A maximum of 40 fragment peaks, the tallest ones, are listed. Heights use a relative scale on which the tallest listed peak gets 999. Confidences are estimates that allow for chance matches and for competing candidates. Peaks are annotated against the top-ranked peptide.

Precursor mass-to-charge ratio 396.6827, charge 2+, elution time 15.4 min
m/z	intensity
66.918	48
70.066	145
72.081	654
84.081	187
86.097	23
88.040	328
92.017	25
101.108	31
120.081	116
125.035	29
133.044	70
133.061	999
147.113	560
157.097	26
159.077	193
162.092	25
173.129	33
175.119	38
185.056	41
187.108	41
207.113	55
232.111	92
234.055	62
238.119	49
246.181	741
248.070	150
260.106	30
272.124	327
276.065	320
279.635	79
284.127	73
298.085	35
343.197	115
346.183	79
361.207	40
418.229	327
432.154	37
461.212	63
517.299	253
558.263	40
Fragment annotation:
| m/z | ion |
|---|---|
| 147.113 | y1 +K |
| 246.181 | y2 +V |
| 361.207 | y3 +D |
| 418.229 | y4 +G |
| 517.299 | y5 +V |
| 276.065 | b2 +DC[Carbamidomethyl] |
| 432.154 | b4 +VG |
| 343.197 | y3-H2O |
| 88.040 | a1 |
| 248.070 | a2 |
| 157.097 | int VG |
| 232.111 | int C[Carbamidomethyl]V-CO |
| 260.106 | int C[Carbamidomethyl]V |
| 272.124 | int VGD |
| 72.081 | Imm-V |
| 84.081 | Imm-K-NH3 |
| 101.108 | Imm-K |
| 133.044 | Imm-C(cam) |
Candidate sequences:
  DC[Carbamidomethyl]VGDVK (0.98)
Theoretical neutral mass: 791.3484 Da; Precursor error: +3.1 ppm; Matched intensity: 65%; Protein: Thrombospondin-2 (THBS2, A0A8I3NB75); Protein positions: 587-593; Neutral mass: 791.351 Da

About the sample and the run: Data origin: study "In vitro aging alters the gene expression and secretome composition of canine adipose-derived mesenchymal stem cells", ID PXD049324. The specimen is from Canis lupus familiaris. 48 h serum-free DMEM conditioned medium; TCA/deoxycholate precipitation, DTT/IAA, trypsin digestion; EASY-nLC 1200 C18 2 h gradient; Q Exactive Plus DDA top-12. Recorded for this sample: strain: adipose-derived mesenchymal stem cells; material: secretome (conditioned culture medium); health: healthy donor; medium: serum-free DMEM low glucose, 48 h; extract: TCA/deoxycholate protein precipitation, trypsin digest. Proteins were proteolysed with trypsin. Measured on Q Exactive Plus.